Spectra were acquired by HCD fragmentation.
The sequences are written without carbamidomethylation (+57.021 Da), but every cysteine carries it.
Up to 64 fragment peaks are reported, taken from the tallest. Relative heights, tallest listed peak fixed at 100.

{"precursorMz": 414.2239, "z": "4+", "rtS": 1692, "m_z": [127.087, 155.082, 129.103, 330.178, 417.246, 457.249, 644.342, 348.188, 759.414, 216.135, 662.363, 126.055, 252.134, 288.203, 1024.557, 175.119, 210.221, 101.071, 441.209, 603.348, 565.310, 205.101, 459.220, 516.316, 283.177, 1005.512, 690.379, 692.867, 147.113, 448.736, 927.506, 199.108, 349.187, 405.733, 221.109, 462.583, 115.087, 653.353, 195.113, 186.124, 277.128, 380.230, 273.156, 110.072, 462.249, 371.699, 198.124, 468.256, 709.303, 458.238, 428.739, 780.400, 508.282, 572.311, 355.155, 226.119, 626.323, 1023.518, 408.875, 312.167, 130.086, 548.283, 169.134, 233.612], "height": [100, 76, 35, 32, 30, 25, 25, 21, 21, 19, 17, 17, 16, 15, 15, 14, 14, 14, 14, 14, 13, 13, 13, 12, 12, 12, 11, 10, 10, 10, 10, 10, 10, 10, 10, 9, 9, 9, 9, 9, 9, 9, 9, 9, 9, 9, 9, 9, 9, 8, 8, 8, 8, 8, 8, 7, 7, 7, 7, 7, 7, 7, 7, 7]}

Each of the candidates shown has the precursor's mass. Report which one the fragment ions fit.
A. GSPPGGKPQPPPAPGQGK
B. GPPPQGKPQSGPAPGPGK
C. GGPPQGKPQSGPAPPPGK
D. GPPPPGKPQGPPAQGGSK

Option D: GPPPPGKPQGPPAQGGSK. Matched b and y ions by option: 2 for A, 8 for B, 2 for C and 11 for D.

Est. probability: 0.99
Assigned peaks:
Imm-Q	101.071
a2	127.087
y1-H2O	129.103
y1-NH3	130.086
y1	147.113
b2	155.082
GK internal	186.124
PP internal	195.113
PQ-CO internal	198.124
y2-H2O	216.135
PQ internal	226.119
b3	252.134
y3-H2O	273.156
PGK internal	283.177
y4-H2O	330.178
y4	348.188
b4	349.187
PPGK internal	380.230
b9²⁺	428.739
b10-NH3²⁺	448.736
b10²⁺	457.249
y5-H2O	458.238
y5-NH3	459.220
y15³⁺	468.256
PQGPPA internal	548.283
PGKPQG internal	565.310
y7-H2O	626.323
y7	644.342
y14²⁺	653.353
y15-H2O²⁺	692.867
y9-H2O	780.400
y11-H2O	1005.512
y11	1023.518